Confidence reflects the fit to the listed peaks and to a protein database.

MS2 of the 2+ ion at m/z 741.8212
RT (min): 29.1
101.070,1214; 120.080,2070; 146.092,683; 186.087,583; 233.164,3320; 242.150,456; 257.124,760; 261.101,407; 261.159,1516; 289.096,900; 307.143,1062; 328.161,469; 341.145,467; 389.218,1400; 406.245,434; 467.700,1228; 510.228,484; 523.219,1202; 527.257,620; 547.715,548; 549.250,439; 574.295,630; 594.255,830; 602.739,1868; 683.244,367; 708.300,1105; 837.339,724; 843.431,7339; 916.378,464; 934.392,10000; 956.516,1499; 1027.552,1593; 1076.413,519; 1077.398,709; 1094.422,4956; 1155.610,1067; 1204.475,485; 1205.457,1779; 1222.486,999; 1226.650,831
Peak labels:
ion	m/z
y2	307.143
y4	523.219
y5	594.255
y6	708.300
y7	837.339
y8	934.392
y8 2+	467.700
y9	1094.422
y9 2+	547.715
y10	1222.486
b2	261.159
b3	389.218
b4	549.250
y8-H2O	916.378
y9-H2O	1076.413
y9-NH3	1077.398
y10-H2O	1204.475
y10-NH3	1205.457
y10-H2O 2+	602.739
a2	233.164
int LQ	242.150
int QC[Carbamidomethyl]-CO	261.101
int QC[Carbamidomethyl]	289.096
int PEN	341.145
imm Q	101.070
imm F	120.080
Likeliest peptide: FLQC[Carbamidomethyl]PENASEC[Carbamidomethyl]K
Confidence: low, 50%
Other contenders: FIQC[Carbamidomethyl]PENASEC[Carbamidomethyl]K (low, 50%)
I/L variants: identical fragment masses.
Observed mass: 1481.628 Da
Another precursor seems to contribute: NAAAQALPATPQSSR (2+, m/z 741.89): b2 186.087, b3 257.124, b4 328.161, b6 527.257, y5 574.295, y8 843.431, y9 956.516, y10 1027.552, y11 1155.610, y12 1226.650

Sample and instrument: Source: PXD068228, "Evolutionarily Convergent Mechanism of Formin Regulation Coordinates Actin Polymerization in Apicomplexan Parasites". Species sampled: Toxoplasma gondii ME49. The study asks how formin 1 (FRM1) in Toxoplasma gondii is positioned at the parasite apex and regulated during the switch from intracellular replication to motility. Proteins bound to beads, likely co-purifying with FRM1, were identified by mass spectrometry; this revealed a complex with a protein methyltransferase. Experimental condition: strain: ME49; extract: in-gel tryptic digest. The sample was digested using trypsin. Mass spectrometer: Orbitrap Eclipse.